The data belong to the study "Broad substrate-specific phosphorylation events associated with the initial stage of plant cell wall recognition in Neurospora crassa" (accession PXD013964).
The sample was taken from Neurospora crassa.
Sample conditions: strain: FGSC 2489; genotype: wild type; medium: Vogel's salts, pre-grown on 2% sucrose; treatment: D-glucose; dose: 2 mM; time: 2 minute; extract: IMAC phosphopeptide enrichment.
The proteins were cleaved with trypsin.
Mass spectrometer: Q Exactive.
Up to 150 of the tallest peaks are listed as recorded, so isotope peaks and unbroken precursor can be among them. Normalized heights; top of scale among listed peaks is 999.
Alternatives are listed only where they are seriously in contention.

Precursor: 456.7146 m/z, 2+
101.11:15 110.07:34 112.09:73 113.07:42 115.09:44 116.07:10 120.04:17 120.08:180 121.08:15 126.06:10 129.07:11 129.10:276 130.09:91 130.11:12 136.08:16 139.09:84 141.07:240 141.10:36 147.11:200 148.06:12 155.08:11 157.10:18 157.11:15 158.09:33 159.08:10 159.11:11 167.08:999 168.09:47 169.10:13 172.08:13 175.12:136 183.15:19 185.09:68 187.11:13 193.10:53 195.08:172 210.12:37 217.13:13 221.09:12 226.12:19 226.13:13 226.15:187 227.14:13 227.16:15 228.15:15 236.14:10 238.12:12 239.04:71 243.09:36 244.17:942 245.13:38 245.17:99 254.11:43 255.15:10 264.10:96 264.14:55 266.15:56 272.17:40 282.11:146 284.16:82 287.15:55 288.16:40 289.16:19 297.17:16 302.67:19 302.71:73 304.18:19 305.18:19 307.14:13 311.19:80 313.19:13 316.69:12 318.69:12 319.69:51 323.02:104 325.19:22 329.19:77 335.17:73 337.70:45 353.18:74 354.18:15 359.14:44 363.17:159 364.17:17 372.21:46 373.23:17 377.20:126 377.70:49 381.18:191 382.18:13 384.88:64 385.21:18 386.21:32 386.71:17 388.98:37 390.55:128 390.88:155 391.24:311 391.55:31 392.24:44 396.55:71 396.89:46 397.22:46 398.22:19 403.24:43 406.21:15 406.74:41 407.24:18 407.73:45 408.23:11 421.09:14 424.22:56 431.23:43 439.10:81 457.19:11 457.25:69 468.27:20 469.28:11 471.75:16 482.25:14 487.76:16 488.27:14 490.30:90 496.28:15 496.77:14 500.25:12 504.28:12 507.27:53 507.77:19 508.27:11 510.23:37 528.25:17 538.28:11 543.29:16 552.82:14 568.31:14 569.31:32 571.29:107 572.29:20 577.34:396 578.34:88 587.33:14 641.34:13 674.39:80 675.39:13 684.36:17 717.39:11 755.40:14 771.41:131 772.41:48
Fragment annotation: y1 at 147.11, y2 at 244.17, y3 at 391.24, y4 at 490.30, y5 at 577.34, y6 at 674.39, y6++ at 337.70, b2 at 239.04, y1-H2O at 129.10, y1-NH3 at 130.09, y2-H2O at 226.15, y2-NH3 at 227.14, y3-H2O at 373.23, y7-H3PO4++ at 372.21, b2-H3PO4 at 141.07, b3-H3PO4 at 238.12, b5-H3PO4 at 424.22, b6-H3PO4 at 571.29, int(PSV-H2O) at 266.15, int(PSV) at 284.16, int(PSVF) at 431.23, immonium K at 101.11, immonium F at 120.08, immonium F iso1 at 121.08, y1-H2O iso1 at 130.11, y2-H2O iso1 at 227.16, y2 iso1 at 245.17, y3 iso1 at 392.24, b6-H3PO4 iso1 at 572.29, y5 iso1 at 578.34, y6 iso1 at 675.39
Likeliest peptide: AS(+79.97)PSVFPK
Probability correct: 0.99
Mods: phosphorylation on S2
Elemental formula: C39H62N9O14P
Explained intensity: 41%
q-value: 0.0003
Taxon: Neurospora crassa
Precursor neutral mass: 911.415 Da
Order taken from the database: A1-S2